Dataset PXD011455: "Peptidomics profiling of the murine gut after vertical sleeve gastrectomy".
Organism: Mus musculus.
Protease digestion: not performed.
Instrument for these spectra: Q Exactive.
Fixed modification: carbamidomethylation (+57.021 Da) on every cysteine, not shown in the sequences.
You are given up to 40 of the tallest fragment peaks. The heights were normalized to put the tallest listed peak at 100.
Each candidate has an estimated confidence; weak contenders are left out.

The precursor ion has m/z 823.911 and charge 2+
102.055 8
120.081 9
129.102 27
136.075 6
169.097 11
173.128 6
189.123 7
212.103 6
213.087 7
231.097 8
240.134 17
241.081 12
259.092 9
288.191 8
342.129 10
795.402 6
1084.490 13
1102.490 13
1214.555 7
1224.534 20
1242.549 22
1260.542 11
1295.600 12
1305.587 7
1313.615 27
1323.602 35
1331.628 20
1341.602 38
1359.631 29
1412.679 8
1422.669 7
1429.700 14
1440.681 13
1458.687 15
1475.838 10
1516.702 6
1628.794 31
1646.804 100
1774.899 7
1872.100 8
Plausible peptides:
  EEEDKKEDVGTVVGI, strong, 90%
Mods: none | Formula: C69H115N17O29 | Monoisotopic mass: 1645.8047 Da | Matched intensity: 52% | Bonds covered: 5 of 14 | Protein's organism: Mus musculus | Measured neutral mass: 1645.807 Da | Residues the ladder does not order: E3-V9, G10-T11, G14-I15
Annotated peaks:
102.055 a_1+
189.123 y_2+
231.097 a_2+
241.081 b_2-H2O+
259.092 b_2+
288.191 y_3+
1084.490 b_9-H2O+
1102.490 b_9+
1242.549 b_11-H2O+
1260.542 b_11+
1331.628 a_12+
1341.602 b_12-H2O+
1359.631 b_12+
1440.681 b_13-H2O+
1458.687 b_13+
1646.804 precursor+